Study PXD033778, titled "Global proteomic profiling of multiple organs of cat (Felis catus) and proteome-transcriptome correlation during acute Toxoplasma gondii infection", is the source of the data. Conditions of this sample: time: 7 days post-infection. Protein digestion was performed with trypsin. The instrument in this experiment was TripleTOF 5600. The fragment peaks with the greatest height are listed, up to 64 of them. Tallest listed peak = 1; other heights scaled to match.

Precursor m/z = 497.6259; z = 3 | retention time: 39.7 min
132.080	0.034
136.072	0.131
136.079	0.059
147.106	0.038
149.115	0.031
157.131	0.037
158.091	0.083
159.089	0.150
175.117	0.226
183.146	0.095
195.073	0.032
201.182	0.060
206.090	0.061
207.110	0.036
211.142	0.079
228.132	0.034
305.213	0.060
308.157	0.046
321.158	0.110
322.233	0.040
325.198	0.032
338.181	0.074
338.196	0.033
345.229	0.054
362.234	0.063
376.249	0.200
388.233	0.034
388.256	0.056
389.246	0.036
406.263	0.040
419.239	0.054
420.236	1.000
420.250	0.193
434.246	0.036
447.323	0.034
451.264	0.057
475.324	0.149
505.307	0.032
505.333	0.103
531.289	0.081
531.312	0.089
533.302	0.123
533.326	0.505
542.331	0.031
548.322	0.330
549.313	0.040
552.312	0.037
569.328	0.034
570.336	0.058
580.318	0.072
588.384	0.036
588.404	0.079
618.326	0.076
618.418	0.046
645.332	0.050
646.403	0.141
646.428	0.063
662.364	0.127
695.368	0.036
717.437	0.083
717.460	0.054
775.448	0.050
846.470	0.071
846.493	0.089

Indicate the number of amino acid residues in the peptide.
11 residues in total.

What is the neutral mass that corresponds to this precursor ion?
1489.856 Da, i.e. (m/z − 1.00728) × 3.

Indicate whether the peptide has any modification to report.
Yes, specifically an iTRAQ 8-plex tag on the N-terminus.

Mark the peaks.
175.117 y1; 376.249 b1; 475.324 b2; 158.091 y1-17; 531.289 y5; 588.404 b3; 618.326 y6; 305.213 cleaved tag; 345.229 y3; 549.313 y10-18(2+); 447.323 a2

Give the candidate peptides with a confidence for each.
(itraq8)-AVLWVSADGLR (high)

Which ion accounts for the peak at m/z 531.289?
What appears at m/z 531.289 is y5, namely the last 5 residues (ADGLR), charge 1+.

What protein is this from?
Protein numb homolog (NUMB, A0ABI7ZKK3), residues 111 to 121.